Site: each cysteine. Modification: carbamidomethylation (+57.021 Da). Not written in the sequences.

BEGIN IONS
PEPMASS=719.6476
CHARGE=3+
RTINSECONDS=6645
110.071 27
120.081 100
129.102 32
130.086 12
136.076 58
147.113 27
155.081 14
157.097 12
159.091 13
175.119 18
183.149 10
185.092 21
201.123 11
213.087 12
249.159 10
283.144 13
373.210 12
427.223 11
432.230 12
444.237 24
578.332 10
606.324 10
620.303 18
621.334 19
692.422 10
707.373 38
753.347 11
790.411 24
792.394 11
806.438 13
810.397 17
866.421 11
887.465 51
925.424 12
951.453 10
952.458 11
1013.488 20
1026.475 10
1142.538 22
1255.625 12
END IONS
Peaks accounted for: 147.113 (y1), 432.230 (y4), 620.303 (y6), 790.411 (y8), 887.465 (y9), 444.237 (y9(2+)), 129.102 (y1-H2O), 130.086 (y1-NH3), 283.144 (a2), 155.081 (int(PG)), 201.123 (int(IS)), 120.081 (immonium F), 136.076 (immonium Y)
Best hit: YFAYDCESSFPGISTGPMK [90%]
PTMs: only the fixed ones
Matched intensity: 50%
Bonds covered: 5 of 18
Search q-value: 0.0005

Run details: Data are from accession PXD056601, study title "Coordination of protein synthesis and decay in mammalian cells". This one is from Mus musculus. The peptides come from proteins digested with trypsin. Instrument: Orbitrap Exploris 480, HCD.